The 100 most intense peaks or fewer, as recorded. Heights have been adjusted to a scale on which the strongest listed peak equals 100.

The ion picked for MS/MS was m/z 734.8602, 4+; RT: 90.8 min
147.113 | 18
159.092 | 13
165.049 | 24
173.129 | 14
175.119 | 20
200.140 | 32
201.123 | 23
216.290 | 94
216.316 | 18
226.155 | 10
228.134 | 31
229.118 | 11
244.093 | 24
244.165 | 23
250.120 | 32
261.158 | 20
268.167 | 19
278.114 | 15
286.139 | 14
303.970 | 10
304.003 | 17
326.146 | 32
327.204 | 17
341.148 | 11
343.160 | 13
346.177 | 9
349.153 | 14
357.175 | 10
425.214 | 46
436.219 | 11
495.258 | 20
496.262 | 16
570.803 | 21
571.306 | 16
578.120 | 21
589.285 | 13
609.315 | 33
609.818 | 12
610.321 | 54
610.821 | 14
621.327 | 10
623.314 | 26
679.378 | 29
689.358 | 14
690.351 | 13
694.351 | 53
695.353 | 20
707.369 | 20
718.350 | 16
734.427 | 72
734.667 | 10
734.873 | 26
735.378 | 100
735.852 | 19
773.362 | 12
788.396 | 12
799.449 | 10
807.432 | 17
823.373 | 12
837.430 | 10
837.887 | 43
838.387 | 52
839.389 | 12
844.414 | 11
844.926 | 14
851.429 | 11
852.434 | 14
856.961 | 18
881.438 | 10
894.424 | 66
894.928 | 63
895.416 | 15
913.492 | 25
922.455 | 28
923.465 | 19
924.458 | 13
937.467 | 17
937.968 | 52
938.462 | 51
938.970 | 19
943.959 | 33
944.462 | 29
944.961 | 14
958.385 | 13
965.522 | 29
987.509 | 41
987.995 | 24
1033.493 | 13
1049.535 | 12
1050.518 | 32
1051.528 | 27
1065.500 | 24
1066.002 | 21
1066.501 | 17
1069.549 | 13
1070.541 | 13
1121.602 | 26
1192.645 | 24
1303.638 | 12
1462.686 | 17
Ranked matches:
1) STHVPVGEDQVQHMELVQDLAQSFNK | 99%
Formula: C126H198N36O43S
Theoretical neutral mass: 2935.4134 Da
Precursor mass error: -0.6 ppm
Intensity explained: 34%
Bond coverage: 14 of 25
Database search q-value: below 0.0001
Protein: Tryptophan--tRNA ligase, mitochondrial (WARS2, Q3T099)
Observed mass: 2935.412 Da
Order not shown by the fragments: S1-H3, P5-V6, G7-M14, S23-F24
Annotation:
mz,ion
894.424,b16++
894.928,b16++ 13C
694.351,y6
838.387,b15++ 13C
425.214,b4
837.887,b15++
943.959,b17++
1050.518,y9
326.146,b3
944.462,b17++ 13C
922.455,y8
1051.528,y9 13C
623.314,y5
1065.500,b19++
1066.002,b19++ 13C
495.258,y4
261.158,y2
695.353,y6 13C
923.465,y8 13C
147.113,y1
807.432,y7
1066.501,b19++ 13C2
944.961,b17++ 13C2
286.139,VGE internal
349.153,SFN internal
1033.493,y9-NH3
343.160,DQV internal
773.362,b14++
357.175,QDL internal
621.327,b6

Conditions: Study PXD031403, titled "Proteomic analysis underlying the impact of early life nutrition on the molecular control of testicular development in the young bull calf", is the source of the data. The specimen is from Bos taurus. Sample conditions: material: testes parenchyma. Proteolytic enzyme: trypsin. MS instrument: Q Exactive | fragmentation: HCD.